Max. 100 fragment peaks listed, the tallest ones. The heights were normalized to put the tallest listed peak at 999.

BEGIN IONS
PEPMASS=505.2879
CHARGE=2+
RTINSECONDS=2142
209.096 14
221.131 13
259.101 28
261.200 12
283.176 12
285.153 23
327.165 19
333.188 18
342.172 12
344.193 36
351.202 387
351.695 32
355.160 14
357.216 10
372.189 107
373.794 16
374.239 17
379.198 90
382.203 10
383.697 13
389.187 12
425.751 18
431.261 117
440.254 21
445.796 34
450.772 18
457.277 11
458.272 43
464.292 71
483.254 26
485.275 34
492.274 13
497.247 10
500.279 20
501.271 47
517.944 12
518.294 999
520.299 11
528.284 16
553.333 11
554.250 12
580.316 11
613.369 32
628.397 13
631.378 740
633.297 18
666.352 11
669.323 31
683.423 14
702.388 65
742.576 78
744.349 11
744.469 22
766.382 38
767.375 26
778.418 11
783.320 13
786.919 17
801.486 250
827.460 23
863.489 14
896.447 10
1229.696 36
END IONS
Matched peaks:
m/z 209.096: b2
m/z 351.202: a4
m/z 357.216: y3-17
m/z 372.189: int ISGN
m/z 374.239: y3
m/z 379.198: b4
m/z 431.261: y4
m/z 492.274: b5
m/z 500.279: y5-18
m/z 501.271: y5-17
m/z 518.294: y5
m/z 613.369: y6-18
m/z 631.378: y6
m/z 744.469: y7
m/z 801.486: y8
Shortlist:
1) (-17.03)-QPGLISGNIK | 99%
Theoretical neutral mass: 1008.5604 Da
Mass error: +0.8 ppm
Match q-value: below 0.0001
Protein match: DUF4249 domain-containing protein (SAMN05444388_101506, A0A1M5GPF2)
Location: 277-286
Species: Flavobacterium johnsoniae
Residues whose order the peaks leave open: Q1-P2, N8-K10

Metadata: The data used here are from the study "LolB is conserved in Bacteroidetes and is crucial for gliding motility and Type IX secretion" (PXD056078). organism=Flavobacterium johnsoniae. Outer membrane fractions of Flavobacterium johnsoniae wild type and lolA1 or lolB1 deletion strains grown in rich CYE medium were compared by label-free proteomics. The aim was to see which outer membrane proteins and lipoproteins, especially gliding and Type IX secretion components, depend on LolA1 and LolB1. Enzyme: trypsin. Instrument for these spectra: timsTOF Pro.